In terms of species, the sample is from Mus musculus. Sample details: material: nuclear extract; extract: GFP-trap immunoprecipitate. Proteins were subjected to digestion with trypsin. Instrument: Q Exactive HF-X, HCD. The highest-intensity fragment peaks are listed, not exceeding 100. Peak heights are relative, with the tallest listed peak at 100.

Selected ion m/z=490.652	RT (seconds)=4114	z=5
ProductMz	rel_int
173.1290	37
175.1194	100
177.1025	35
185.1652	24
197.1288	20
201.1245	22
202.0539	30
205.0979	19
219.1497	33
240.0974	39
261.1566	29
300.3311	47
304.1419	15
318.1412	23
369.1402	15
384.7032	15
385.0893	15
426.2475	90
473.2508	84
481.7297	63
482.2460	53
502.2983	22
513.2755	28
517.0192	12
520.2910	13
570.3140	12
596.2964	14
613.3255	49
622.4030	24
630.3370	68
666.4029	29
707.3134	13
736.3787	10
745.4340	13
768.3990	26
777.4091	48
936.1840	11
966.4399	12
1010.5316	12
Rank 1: QQQMHIVDMLSKEIHELQNK
How sure: 0.90
Competing matches: -
Modifications: none
Molecular formula: C104H173N31O33S2
Bond coverage: 5 of 19
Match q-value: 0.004
Protein: Afadin (Afdn, Q9QZQ1)
Protein's organism: Mus musculus
Measured neutral mass: 2448.224 Da
Order taken from the database: Q1-L10, S11-K12, E13-I14, H15-E16, L17-Q18, N19-K20
Ions assigned: 481.7297 b8-H2O++; 613.3255 y10++; 240.0974 b2-NH3; 261.1566 y2; 768.3990 y6; 318.1412 b5-H2O++; 502.2983 y4; 384.7032 y6++; 1010.5316 y8